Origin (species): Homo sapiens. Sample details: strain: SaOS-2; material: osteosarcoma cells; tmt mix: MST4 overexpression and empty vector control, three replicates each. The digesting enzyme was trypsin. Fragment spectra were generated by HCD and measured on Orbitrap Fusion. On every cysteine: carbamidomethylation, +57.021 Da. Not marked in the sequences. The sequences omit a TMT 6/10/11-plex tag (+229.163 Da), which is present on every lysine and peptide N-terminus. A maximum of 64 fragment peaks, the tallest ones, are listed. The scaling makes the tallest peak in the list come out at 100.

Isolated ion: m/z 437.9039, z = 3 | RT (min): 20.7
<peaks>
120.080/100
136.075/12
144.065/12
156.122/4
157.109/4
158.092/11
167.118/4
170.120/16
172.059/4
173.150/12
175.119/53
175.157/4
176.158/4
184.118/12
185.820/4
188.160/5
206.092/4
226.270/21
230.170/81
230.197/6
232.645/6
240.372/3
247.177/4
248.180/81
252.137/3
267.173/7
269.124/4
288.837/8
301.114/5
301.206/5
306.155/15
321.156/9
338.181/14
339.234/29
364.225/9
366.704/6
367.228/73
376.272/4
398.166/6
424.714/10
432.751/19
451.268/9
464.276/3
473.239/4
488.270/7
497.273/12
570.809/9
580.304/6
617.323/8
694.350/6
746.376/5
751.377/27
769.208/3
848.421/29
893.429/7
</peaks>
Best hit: HPPGNEIYR
Confidence: secure
Modified residues: only the fixed ones
Elemental formula: C56[13C]4H91N16[15N]O16
Calculated monoisotopic mass: 1310.6934 Da
Explained intensity: 50%
Cleavages seen: 8 of 8
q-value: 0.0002
Protein: Histone acetyltransferase KAT5 (KAT5, Q92993)
Position in protein: 287-295
Neutral mass: 1310.690 Da
Stretches of unproven order: none
Peak labels: 175.119 y_1, 338.181 y_2, 451.268 y_3, 580.304 y_4, 694.350 y_5, 751.377 y_6, 848.421 y_7, 424.714 y_7^2+, 473.239 y_8^2+, 367.228 b_1, 184.118 b_1^2+, 464.276 b_2, 232.645 b_2^2+, 366.704 b_5^2+, 157.109 y_1-H2O, 158.092 y_1-NH3, 321.156 y_2-NH3, 339.234 a_1, 269.124 int(PGN), 301.114 int(GNE), 398.166 int(PGNE), 136.075 Imm-Y, 230.170 whole tag